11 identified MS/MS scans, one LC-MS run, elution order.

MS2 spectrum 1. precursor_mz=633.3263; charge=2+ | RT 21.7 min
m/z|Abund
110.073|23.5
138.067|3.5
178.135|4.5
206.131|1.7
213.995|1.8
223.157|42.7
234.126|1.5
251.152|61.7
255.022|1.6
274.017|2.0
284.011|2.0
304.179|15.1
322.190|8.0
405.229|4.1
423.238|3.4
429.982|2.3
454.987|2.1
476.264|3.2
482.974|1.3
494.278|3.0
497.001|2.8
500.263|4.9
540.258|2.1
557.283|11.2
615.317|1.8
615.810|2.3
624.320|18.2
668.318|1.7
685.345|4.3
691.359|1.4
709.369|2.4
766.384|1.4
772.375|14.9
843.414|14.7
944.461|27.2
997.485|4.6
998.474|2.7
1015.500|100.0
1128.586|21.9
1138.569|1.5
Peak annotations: 500.263 -> y6, 557.283 -> y7 +G, 685.345 -> y8 +Q, 772.375 -> y9 +S, 843.414 -> y10 +A, 944.461 -> y11 +T, 1015.500 -> y12 +A, 1128.586 -> y13 +L, 251.152 -> b2 +HL, 322.190 -> b3 +A, 423.238 -> b4 +T, 494.278 -> b5 +A, 709.369 -> b7 +SQ, 766.384 -> b8 +G, 540.258 -> y7-NH3, 668.318 -> y8-NH3, 997.485 -> y12-H2O, 998.474 -> y12-NH3, 304.179 -> b3-H2O, 405.229 -> b4-H2O, 476.264 -> b5-H2O, 691.359 -> b7-H2O, 223.157 -> a2, 624.320 -> precursor-H2O^2+, 110.073 -> immonium H
Match: HLATASQGPGGGGR
P(correct): 99%
Chemical formula: C51H84N20O18
Theoretical neutral mass: 1264.6272 Da
Intensity explained: 92%
Protein: TBC1 domain family member 25 (TBC1D25, Q3MII6)

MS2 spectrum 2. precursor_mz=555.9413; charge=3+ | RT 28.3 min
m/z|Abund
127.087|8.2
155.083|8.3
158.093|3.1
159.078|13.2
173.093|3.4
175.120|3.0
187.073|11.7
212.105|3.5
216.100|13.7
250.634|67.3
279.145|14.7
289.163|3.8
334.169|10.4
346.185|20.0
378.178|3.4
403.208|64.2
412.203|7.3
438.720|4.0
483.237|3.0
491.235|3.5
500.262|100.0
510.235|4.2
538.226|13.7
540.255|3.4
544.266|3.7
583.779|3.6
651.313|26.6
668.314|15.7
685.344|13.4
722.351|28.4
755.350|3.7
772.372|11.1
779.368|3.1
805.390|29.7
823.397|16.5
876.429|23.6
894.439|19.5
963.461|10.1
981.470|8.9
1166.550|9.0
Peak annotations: 175.120 -> y1 +R, 289.163 -> y3 +GG, 346.185 -> y4 +G, 403.208 -> y5 +G, 500.262 -> y6 +P, 250.634 -> y6^2+, 279.145 -> y7^2+ +G, 685.344 -> y8 +Q, 772.372 -> y9 +S, 187.073 -> b2 +DA, 538.226 -> b5 +VDH, 651.313 -> b6 +L, 722.351 -> b7 +A, 823.397 -> b8 +T, 412.203 -> b8^2+, 894.439 -> b9 +A, 981.470 -> b10 +S, 491.235 -> b10^2+, 1166.550 -> b12 +QG, 583.779 -> b12^2+, 158.093 -> y1-NH3, 483.237 -> y6-NH3, 540.255 -> y7-NH3, 668.314 -> y8-NH3, 755.350 -> y9-NH3, 378.178 -> y9-NH3^2+, 805.390 -> b8-H2O, 876.429 -> b9-H2O, 438.720 -> b9-H2O^2+, 963.461 -> b10-H2O, 159.078 -> a2, 510.235 -> a5, 127.087 -> internal GP-CO, 155.083 -> internal GP, 173.093 -> internal AT, 212.105 -> internal GPG, 216.100 -> internal SQ
Match: DAVDHLATASQGPGGGGR
P(correct): 99%
Chemical formula: C67H108N24O26
Theoretical neutral mass: 1664.7867 Da
Intensity explained: 97%
Protein: TBC1 domain family member 25 (TBC1D25, Q3MII6)

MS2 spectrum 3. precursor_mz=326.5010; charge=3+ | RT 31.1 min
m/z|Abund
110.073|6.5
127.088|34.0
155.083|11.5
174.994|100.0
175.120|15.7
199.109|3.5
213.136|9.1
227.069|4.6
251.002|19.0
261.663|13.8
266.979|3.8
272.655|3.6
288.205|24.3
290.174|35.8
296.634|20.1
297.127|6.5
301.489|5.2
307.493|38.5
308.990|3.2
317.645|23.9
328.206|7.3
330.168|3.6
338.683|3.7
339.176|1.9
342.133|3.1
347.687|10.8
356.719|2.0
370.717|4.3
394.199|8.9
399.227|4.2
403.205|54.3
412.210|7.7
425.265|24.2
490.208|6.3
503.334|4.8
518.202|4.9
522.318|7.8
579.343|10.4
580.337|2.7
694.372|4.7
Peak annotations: 175.120 -> y1 +R, 288.205 -> y2 +L, 425.265 -> y3 +H, 213.136 -> y3^2+, 522.318 -> y4 +P, 261.663 -> y4^2+, 579.343 -> y5 +G, 290.174 -> y5^2+, 694.372 -> y6 +D, 347.687 -> y6^2+, 412.210 -> y7^2+ +E, 307.493 -> y8^3+ +P, 155.083 -> b2 +GP, 338.683 -> y6-H2O^2+, 339.176 -> y6-NH3^2+, 403.205 -> y7-H2O^2+, 127.088 -> a2, 342.133 -> internal PED, 110.073 -> immonium H
Match: GPEDGPHLR
P(correct): 99%
Chemical formula: C41H64N14O14
Theoretical neutral mass: 976.4726 Da
Intensity explained: 57%
Protein: TBC1 domain family member 25 (TBC1D25, Q3MII6)

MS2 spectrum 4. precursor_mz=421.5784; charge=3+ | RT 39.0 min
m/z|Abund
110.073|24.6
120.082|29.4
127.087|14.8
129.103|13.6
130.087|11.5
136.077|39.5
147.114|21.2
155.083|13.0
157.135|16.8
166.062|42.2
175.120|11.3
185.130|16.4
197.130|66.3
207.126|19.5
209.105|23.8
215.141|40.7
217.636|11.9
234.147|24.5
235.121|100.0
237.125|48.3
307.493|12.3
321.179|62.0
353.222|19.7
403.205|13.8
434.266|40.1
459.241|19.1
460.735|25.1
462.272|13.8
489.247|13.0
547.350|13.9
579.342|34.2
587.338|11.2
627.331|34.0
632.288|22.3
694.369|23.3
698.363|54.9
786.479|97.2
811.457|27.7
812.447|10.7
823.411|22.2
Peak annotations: 147.114 -> y1 +K, 234.147 -> y2 +S, 321.179 -> y3 +S, 434.266 -> y4 +I, 217.636 -> y4^2+, 547.350 -> y5 +L, 786.479 -> y8 +PAA, 462.272 -> y9^2+ +H, 129.103 -> y1-H2O, 130.087 -> y1-NH3, 459.241 -> b4-H2O, 627.331 -> b6-H2O, 698.363 -> b7-H2O, 811.457 -> b8-H2O, 215.141 -> a2, 157.135 -> internal AL-CO, 185.130 -> internal AL, 207.126 -> internal PH-CO, 235.121 -> internal PH, 353.222 -> internal PAAL, 587.338 -> internal PHPAAL, 110.073 -> immonium H
Match: Q[+0.9840]LPHPAALISSK
P(correct): 99%
Chemical formula: C57H95N15O17
Theoretical neutral mass: 1261.7030 Da
Intensity explained: 60%
Protein: TBC1 domain family member 25 (TBC1D25, Q3MII6)

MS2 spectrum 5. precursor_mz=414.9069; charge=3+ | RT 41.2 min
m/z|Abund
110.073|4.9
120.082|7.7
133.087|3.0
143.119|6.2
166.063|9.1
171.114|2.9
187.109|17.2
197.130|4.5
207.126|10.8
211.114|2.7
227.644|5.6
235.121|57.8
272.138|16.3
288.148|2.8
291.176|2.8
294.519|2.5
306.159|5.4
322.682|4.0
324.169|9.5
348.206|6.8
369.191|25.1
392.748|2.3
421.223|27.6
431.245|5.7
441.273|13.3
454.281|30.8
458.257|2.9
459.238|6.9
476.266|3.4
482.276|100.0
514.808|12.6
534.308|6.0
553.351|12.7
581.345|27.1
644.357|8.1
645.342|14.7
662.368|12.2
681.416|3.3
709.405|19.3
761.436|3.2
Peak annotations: 187.109 -> y2 +PA, 324.169 -> y3 +H, 421.223 -> y4 +P, 211.114 -> y4^2+, 534.308 -> y5 +L, 662.368 -> y6 +Q, 761.436 -> y7 +V, 272.138 -> b2 +RD, 369.191 -> b3 +P, 482.276 -> b4 +L, 581.345 -> b5 +V, 291.176 -> b5^2+, 709.405 -> b6 +Q, 306.159 -> y3-H2O, 645.342 -> y6-NH3, 454.281 -> a4, 553.351 -> a5, 207.126 -> internal PH-CO, 235.121 -> internal PH, 348.206 -> internal LPH, 476.266 -> internal QLPH, 110.073 -> immonium H
Match: RDPLVQLPHPA
P(correct): 99%
Chemical formula: C56H91N17O15
Theoretical neutral mass: 1241.6881 Da
Intensity explained: 80%
Protein: TBC1 domain family member 25 (TBC1D25, Q3MII6)

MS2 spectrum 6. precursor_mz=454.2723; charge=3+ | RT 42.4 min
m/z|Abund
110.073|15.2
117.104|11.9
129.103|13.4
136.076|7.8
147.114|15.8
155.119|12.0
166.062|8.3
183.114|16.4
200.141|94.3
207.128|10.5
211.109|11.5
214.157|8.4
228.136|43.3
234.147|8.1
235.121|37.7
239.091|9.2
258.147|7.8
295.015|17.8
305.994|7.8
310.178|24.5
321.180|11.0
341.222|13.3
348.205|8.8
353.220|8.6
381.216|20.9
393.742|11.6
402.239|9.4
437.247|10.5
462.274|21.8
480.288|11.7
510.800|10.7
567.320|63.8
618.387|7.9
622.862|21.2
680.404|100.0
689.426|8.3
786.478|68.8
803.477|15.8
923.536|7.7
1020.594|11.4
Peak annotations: 147.114 -> y1 +K, 234.147 -> y2 +S, 321.180 -> y3 +S, 618.387 -> y6 +ALI, 689.426 -> y7 +A, 786.478 -> y8 +P, 393.742 -> y8^2+, 923.536 -> y9 +H, 462.274 -> y9^2+, 1020.594 -> y10 +P, 510.800 -> y10^2+, 228.136 -> b2 +VQ, 341.222 -> b3 +L, 129.103 -> y1-H2O, 622.862 -> y12-NH3^2+, 211.109 -> b2-NH3, 200.141 -> a2, 207.128 -> internal PH-CO, 235.121 -> internal PH, 348.205 -> internal LPH, 353.220 -> internal PAAL, 110.073 -> immonium H
Match: VQLPHPAALISSK
P(correct): 99%
Chemical formula: C62H105N17O17
Theoretical neutral mass: 1359.7874 Da
Intensity explained: 56%
Protein: TBC1 domain family member 25 (TBC1D25, Q3MII6)

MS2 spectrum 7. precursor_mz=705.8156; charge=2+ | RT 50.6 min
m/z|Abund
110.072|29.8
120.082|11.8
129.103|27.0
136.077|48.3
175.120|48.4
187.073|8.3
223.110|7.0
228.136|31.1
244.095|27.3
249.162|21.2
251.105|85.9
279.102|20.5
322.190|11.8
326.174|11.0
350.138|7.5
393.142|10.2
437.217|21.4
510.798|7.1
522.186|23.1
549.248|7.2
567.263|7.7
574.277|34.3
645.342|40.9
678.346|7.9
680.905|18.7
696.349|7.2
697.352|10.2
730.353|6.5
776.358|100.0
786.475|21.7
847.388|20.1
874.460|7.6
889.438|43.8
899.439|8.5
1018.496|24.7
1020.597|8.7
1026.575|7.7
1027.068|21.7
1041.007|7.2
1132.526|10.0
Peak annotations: 175.120 -> y1 +R, 437.217 -> y3 +FD, 574.277 -> y4 +H, 776.358 -> y6 +AM, 889.438 -> y7 +L, 1018.496 -> y8 +E, 1132.526 -> y9 +N, 279.102 -> b2 +DY, 393.142 -> b3 +N, 522.186 -> b4 +E, 251.105 -> a2, 244.095 -> internal NE, 110.072 -> immonium H, 120.082 -> immonium F, 136.077 -> immonium Y
Match: DYNELAMHFDR
P(correct): 99%
Chemical formula: C61H87N17O20S
Theoretical neutral mass: 1409.6034 Da
Intensity explained: 61%
Protein: TBC1 domain family member 25 (TBC1D25, Q3MII6)

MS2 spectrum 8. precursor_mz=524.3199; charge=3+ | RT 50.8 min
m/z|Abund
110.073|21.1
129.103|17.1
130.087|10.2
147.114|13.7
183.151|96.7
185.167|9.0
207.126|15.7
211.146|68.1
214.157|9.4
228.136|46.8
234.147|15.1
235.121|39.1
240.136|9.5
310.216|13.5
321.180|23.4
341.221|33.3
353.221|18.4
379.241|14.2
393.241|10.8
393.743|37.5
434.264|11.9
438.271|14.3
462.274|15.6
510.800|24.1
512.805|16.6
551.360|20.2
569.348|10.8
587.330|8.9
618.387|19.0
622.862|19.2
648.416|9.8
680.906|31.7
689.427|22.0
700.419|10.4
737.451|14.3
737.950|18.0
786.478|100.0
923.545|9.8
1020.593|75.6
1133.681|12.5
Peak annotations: 147.114 -> y1 +K, 234.147 -> y2 +S, 321.180 -> y3 +S, 434.264 -> y4 +I, 618.387 -> y6 +AL, 689.427 -> y7 +A, 786.478 -> y8 +P, 393.743 -> y8^2+, 923.545 -> y9 +H, 462.274 -> y9^2+, 1020.593 -> y10 +P, 510.800 -> y10^2+, 1133.681 -> y11 +L, 680.906 -> y13^2+ +VQ, 737.451 -> y14^2+ +L, 211.146 -> b2 +PL, 310.216 -> b3 +V, 438.271 -> b4 +Q, 551.360 -> b5 +L, 648.416 -> b6 +P, 393.241 -> b7^2+ +H, 512.805 -> b10^2+ +PAA, 569.348 -> b11^2+ +L, 129.103 -> y1-H2O, 130.087 -> y1-NH3, 622.862 -> y12-NH3^2+, 183.151 -> a2, 207.126 -> internal PH-CO, 228.136 -> internal VQ, 235.121 -> internal PH, 240.136 -> internal PAA, 341.221 -> internal LVQ, 353.221 -> internal PAAL, 110.073 -> immonium H, 737.950 -> y14^2+ isotope
Match: PLVQLPHPAALISSK
P(correct): 99%
Chemical formula: C73H123N19O19
Theoretical neutral mass: 1569.9243 Da
Intensity explained: 95%
Protein: TBC1 domain family member 25 (TBC1D25, Q3MII6)

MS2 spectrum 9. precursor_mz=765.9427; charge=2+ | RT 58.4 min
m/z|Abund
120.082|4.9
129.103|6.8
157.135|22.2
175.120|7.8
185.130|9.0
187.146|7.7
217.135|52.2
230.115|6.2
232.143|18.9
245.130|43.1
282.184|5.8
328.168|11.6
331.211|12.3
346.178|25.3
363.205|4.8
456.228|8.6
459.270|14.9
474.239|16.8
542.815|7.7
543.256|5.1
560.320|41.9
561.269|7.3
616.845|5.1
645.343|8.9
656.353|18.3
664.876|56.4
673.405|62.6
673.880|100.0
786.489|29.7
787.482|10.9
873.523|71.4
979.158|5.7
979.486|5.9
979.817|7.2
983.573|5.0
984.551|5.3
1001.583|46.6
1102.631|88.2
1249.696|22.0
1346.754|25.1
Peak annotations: 175.120 -> y1 +R, 232.143 -> y2 +G, 331.211 -> y3 +V, 459.270 -> y4 +Q, 560.320 -> y5 +T, 673.405 -> y6 +L, 786.489 -> y7 +I, 873.523 -> y8 +S, 1001.583 -> y9 +Q, 1102.631 -> y10 +T, 1249.696 -> y11 +F, 1346.754 -> y12 +P, 673.880 -> y12^2+, 185.130 -> b2 +AL, 282.184 -> b3 +P, 983.573 -> y9-H2O, 984.551 -> y9-NH3, 542.815 -> y10-H2O^2+, 616.845 -> y11-NH3^2+, 664.876 -> y12-H2O^2+, 157.135 -> a2, 217.135 -> internal PF-CO, 230.115 -> internal TQ, 245.130 -> internal PF, 328.168 -> internal PFT-H2O, 346.178 -> internal PFT, 474.239 -> internal PFTQ, 561.269 -> internal PFTQS, 120.082 -> immonium F
Match: ALPFTQSILTQVGR
P(correct): 99%
Chemical formula: C69H115N19O20
Theoretical neutral mass: 1529.8566 Da
Intensity explained: 90%
Protein: TBC1 domain family member 25 (TBC1D25, Q3MII6)

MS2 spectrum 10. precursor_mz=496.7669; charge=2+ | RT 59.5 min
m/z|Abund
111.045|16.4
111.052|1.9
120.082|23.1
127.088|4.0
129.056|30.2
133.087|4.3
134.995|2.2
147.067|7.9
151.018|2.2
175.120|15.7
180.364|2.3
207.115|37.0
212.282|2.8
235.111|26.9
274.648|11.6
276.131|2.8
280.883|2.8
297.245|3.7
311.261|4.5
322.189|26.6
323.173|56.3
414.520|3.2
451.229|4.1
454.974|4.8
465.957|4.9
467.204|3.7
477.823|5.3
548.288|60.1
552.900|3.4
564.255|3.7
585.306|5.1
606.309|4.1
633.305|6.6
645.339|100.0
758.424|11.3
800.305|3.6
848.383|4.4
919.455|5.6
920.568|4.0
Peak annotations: 175.120 -> y1 +R, 322.189 -> y2 +F, 451.229 -> y3 +E, 548.288 -> y4 +P, 274.648 -> y4^2+, 645.339 -> y5 +P, 323.173 -> y5^2+, 758.424 -> y6 +L, 235.111 -> b2 +SF, 207.115 -> a2, 120.082 -> immonium F
Match: SFLPPEFR
P(correct): 99%
Chemical formula: C48H69N11O12
Theoretical neutral mass: 991.5127 Da
Intensity explained: 71%
Protein: TBC1 domain family member 25 (TBC1D25, Q3MII6)

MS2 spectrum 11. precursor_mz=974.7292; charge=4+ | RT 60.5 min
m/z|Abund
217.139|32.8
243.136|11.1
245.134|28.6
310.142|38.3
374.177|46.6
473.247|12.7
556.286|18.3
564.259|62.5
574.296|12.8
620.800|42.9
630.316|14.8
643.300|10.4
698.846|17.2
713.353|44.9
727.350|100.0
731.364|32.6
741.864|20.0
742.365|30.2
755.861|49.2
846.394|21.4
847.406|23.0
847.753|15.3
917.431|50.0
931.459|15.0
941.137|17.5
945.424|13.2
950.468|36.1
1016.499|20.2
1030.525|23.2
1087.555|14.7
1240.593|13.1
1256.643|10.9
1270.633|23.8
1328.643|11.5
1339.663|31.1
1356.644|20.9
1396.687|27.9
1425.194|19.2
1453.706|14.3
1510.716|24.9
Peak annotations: 630.316 -> y6, 727.350 -> y15^2+, 1510.716 -> y16 +G, 755.861 -> y16^2+, 1425.194 -> y28^2+, 950.468 -> y28^3+, 245.134 -> b2 +ML, 374.177 -> b3 +E, 473.247 -> b4 +V, 574.296 -> b5 +T, 847.406 -> b7 +WS, 1453.706 -> b13, 1270.633 -> b23^2+, 556.286 -> b5-H2O, 742.365 -> b6-H2O, 217.139 -> a2, 243.136 -> internal LE, 310.142 -> internal PPD
Match: MLEVTWSSLPPDPPEHEVELVGPPSQ[+0.9840]VADAGFGGHRG
P(correct): 90%
Chemical formula: C173H259N45O56S
Theoretical neutral mass: 3894.8523 Da
Intensity explained: 50%
Protein: TBC1 domain family member 25 (TBC1D25, Q3MII6)

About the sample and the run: Species: Homo sapiens. Peptide fragmentation: HCD.